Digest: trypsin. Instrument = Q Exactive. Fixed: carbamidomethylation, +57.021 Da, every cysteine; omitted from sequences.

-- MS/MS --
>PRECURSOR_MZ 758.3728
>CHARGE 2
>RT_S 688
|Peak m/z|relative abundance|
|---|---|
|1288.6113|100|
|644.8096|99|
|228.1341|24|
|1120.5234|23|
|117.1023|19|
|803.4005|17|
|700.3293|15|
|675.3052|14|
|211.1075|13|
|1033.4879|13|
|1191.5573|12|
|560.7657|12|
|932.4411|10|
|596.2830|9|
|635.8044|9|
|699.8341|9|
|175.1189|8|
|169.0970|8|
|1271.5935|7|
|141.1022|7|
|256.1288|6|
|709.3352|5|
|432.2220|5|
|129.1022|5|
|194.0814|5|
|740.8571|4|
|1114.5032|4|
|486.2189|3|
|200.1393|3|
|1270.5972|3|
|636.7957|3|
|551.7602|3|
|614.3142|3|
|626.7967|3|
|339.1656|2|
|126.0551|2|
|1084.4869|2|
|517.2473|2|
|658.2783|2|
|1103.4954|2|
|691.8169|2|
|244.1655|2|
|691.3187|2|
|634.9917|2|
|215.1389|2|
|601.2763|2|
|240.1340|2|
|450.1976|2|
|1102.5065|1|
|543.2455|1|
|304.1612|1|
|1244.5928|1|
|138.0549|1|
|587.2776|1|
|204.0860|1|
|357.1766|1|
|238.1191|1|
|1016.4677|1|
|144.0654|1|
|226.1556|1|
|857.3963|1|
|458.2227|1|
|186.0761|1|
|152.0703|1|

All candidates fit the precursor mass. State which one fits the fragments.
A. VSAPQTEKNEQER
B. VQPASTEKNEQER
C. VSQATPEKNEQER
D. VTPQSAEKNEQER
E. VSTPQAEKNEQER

B, peptide VQPASTEKNEQER.

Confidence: 99%
Peak identities: 175.1189 y1, 304.1612 y2, 432.2220 y3, 675.3052 y5, 803.4005 y6, 932.4411 y7, 1033.4879 y8, 517.2473 y8++, 1120.5234 y9, 560.7657 y9++, 1191.5573 y10, 596.2830 y10++, 1288.6113 y11, 644.8096 y11++, 228.1341 b2, 658.2783 y5-NH3, 1016.4677 y8-NH3, 1102.5065 y9-H2O, 1103.4954 y9-NH3, 551.7602 y9-H2O++, 587.2776 y10-H2O++, 1270.5972 y11-H2O, 1271.5935 y11-NH3, 635.8044 y11-H2O++, 699.8341 y12-H2O++, 700.3293 y12-NH3++, 211.1075 b2-NH3, 200.1393 a2, 141.1022 int(PA-CO), 169.0970 int(PA), 238.1191 int(PAS-H2O), 256.1288 int(PAS), 357.1766 int(PAST), 486.2189 int(PASTE), 614.3142 int(PASTEK)